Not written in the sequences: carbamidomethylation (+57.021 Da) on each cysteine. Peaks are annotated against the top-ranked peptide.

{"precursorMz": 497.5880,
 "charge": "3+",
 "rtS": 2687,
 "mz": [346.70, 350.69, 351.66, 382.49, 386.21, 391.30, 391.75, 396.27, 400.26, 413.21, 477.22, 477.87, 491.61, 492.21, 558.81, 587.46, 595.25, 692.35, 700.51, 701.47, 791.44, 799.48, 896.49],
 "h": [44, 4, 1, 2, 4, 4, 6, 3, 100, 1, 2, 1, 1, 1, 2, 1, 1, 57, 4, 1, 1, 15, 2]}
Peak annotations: 346.70 = y(6)^2, 350.69 = b(7)^2, 391.30 = b(8)-H2O^2, 396.27 = y(7)^2, 400.26 = b(8)^2, 692.35 = y(6), 700.51 = b(7), 701.47 = b(7) isotope, 791.44 = y(7), 799.48 = b(8), 896.49 = b(9)
Candidate: RGSTGQIVPGYEAR
Estimated confidence: 0.90
Modifications: none; Chemical formula: C63H103N21O21; Monoisotopic mass: 1489.7637 Da; Precursor mass error: -14.4 ppm; Intensity explained: 91%; Neutral mass: 1489.742 Da; Order not shown by the fragments: R1-I7, G10-R14

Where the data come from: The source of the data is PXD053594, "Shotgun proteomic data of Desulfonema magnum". organism=Desulfonema magnum str. Montpellier. Proteins were digested with trypsin. The peptides were measured on Bruker Daltonics amaZon series. MS2 resolution: low (0.5 m/z tolerance).